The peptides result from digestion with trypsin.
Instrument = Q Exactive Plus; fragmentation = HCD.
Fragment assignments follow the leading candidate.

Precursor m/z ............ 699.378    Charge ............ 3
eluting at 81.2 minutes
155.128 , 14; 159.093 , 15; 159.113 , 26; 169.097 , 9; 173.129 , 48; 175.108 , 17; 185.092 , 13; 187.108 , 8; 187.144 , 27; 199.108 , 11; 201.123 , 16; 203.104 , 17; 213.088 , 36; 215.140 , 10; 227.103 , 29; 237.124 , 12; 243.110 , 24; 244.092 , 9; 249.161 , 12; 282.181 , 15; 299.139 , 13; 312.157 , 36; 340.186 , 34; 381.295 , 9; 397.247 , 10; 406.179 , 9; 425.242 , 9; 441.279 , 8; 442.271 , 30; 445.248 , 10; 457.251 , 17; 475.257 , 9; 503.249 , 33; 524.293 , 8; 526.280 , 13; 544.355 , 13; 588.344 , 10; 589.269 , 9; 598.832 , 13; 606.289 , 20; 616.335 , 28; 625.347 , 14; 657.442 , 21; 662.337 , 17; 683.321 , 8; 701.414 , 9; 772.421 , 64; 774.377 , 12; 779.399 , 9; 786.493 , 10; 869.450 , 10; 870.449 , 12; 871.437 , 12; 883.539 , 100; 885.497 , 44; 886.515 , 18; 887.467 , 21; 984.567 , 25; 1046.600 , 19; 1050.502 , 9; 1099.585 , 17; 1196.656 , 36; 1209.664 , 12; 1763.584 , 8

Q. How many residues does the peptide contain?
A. Its length is 17 residues.

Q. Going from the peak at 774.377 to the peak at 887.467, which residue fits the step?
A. Here the gap is 113.090, a match for leucine or isoleucine (L/I) with its residue mass of 113.084.

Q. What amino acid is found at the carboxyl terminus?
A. That is lysine (K).

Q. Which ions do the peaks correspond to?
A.
155.128 → y1 +K[+8.0142]
381.295 → y3 +IL
544.355 → y4 +Y
657.442 → y5 +L
786.493 → y6 +E
883.539 → y7 +P
442.271 → y7 2+
1046.600 → y8 +Y
1209.664 → y9 +Y
201.123 → b2 +SL
606.289 → b5 +NQY
774.377 → b7 +PA
887.467 → b8 +L
869.450 → b8-H2O
173.129 → a2
282.181 → int PAL
340.186 → int PEL
445.248 → int YPAL
503.249 → int YPEL
616.335 → int PELYI

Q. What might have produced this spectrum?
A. SLNQYPALYYPELYILK[+8.0142]
Match confidence: very high

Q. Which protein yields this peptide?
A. M-phase inducer phosphatase 3 (CDC25C, P30307), residues 397 to 413.

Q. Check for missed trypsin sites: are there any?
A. No.

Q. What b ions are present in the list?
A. b2, b5, b7 and b8.

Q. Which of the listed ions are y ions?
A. y1, y3, y4, y5, y6, y7, y8 and y9.